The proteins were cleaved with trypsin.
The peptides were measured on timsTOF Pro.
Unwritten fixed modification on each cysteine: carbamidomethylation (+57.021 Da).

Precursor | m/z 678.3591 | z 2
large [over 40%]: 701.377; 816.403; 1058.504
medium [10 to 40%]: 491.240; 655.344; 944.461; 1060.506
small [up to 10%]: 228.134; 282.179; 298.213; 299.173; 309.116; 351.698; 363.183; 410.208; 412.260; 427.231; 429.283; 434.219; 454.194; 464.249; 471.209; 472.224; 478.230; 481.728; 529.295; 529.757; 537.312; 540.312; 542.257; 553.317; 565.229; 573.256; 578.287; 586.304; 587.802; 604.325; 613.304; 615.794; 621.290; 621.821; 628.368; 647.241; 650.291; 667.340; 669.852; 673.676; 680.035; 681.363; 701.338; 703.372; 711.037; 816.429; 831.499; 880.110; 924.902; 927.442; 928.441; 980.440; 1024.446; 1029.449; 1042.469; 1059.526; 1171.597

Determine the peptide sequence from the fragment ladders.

The uncharged mass of the precursor at m/z 678.3591 (2+) is 1354.704 Da.

y-ion series, C-terminus onward, starting at 19.018 (water plus a proton):
y? 363.183: +344.165 = a gap that this step does not resolve
y? 434.219: +71.036 = A
y? 491.240: +57.021 = G
y? 604.325: +113.085 = L/I
y? 701.377: +97.052 = P
y? 816.403: +115.026 = D
y? 944.461: +128.058 = Q
y? 1058.504: +114.043 = N
y? 1171.597: +113.093 = L/I
What remains between the final y ion and the whole peptide (MH+)? 184.11 = tentatively A + L/I, order unknown

b-ion series, N-terminus onward, starting at 1.007 (a proton):
b? 298.213: +297.206 = a gap that this step does not resolve
b? 412.260: +114.047 = N
b? 540.312: +128.052 = Q
b? 655.344: +115.032 = D

What the steps support is [184.11]LNQDPLGA[344.165]; they leave the rest open. I and L are not distinguished.

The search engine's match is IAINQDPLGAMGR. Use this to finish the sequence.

- IA: calculated 184.121, observed 184.11
- MGR: calculated 344.163, observed 344.165
Total: 1354.703 Da calculated, 1354.704 Da from the precursor.

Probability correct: 99%
Interpreted peaks:
internal IN 228.134
b3 298.213
internal AIN 299.173
y3 363.183
b4 412.260
internal AINQ 427.231
y4 434.219
y5 491.240
y10++ 529.757
b5 540.312
y11++ 586.304
y6 604.325
y12-NH3++ 613.304
y12++ 621.821
b6 655.344
p-NH3++ 669.852
y7 701.377
y8 816.403
y9-NH3 927.442
y9-NH3 M+1 928.441
y9 944.461
y10 1058.504
y11 1171.597